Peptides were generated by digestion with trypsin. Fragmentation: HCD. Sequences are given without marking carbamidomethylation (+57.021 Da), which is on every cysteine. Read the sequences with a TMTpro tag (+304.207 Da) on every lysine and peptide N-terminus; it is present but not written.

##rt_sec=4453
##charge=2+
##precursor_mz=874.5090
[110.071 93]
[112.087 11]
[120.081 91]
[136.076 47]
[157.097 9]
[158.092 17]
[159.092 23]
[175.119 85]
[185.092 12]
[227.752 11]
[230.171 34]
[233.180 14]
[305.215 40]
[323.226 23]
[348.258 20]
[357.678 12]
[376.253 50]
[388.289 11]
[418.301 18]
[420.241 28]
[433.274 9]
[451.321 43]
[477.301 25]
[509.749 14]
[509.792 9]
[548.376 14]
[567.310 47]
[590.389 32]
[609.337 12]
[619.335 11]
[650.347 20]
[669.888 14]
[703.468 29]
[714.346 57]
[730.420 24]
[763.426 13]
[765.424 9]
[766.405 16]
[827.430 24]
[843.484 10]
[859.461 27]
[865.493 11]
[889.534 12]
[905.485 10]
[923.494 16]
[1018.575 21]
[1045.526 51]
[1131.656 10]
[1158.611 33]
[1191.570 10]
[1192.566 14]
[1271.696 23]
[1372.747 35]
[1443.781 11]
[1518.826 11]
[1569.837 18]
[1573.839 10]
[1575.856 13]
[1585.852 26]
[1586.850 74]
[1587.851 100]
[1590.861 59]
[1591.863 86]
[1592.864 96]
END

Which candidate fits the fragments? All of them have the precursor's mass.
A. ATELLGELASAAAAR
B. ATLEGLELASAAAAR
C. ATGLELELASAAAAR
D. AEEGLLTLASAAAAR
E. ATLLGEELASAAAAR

Pick E, ATLLGEELASAAAAR. Match counts for b and y ions: 10 for A, 12 for B, 10 for C, 6 for D and 14 for E.

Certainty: highly likely, 90%
Peak assignments:
y1: 175.12
y11: 1045.53
b1: 376.25
tag ion: 305.22
y14: 1372.75
y12: 1158.61
b3: 590.39
b4: 703.47
y9: 859.46
b2: 477.30
y8: 730.42
y13: 1271.70
b7: 1018.58
a1: 348.26
y1-NH3: 158.09
b6: 889.53
precursor-H2O++: 865.49
immonium R-NH3: 112.09
b8: 1131.66